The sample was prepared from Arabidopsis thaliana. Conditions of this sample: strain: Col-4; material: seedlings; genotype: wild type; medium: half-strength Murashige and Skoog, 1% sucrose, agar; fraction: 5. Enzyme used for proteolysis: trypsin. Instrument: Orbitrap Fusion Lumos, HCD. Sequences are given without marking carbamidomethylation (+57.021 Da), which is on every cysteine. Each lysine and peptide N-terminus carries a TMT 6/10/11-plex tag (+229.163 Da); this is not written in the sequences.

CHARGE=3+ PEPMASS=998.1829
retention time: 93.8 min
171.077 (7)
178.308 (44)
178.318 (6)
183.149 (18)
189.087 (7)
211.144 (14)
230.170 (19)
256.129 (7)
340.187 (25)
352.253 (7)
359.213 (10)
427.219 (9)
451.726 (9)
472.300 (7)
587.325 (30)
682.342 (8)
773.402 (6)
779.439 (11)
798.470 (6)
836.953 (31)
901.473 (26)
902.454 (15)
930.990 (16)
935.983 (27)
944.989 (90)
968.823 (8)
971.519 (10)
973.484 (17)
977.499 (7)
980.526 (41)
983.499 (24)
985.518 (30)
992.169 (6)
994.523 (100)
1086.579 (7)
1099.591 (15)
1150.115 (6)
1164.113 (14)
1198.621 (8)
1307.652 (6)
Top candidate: EIDWEALNKDESVPLESTATVST (prob. 0.99)
Modified residues: only the fixed ones; Elemental formula: C125[13C]8H212N28[15N]2O47; Calculated mass: 2991.5330 Da; Precursor error: -2.1 ppm; Matched intensity: 70%; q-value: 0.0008; Measured neutral mass: 2991.527 Da
Ion assignments: 183.15 -> internal PL-CO | 189.09 -> y_2-H2O | 211.14 -> internal PL | 230.17 -> intact tag | 340.19 -> internal PLE | 359.21 -> b_1 | 427.22 -> internal PLES | 472.30 -> b_2 | 587.33 -> b_3 | 773.40 -> b_4 | 779.44 -> b_9++ | 836.95 -> b_10++ | 901.47 -> b_11++ | 902.45 -> b_5 | 935.98 -> b_12-H2O++ | 944.99 -> b_12++ | 973.48 -> b_6 | 985.52 -> b_13-H2O++ | 994.52 -> b_13++ | 1099.59 -> b_15++ | 1164.11 -> b_16++ | 1198.62 -> b_17-H2O++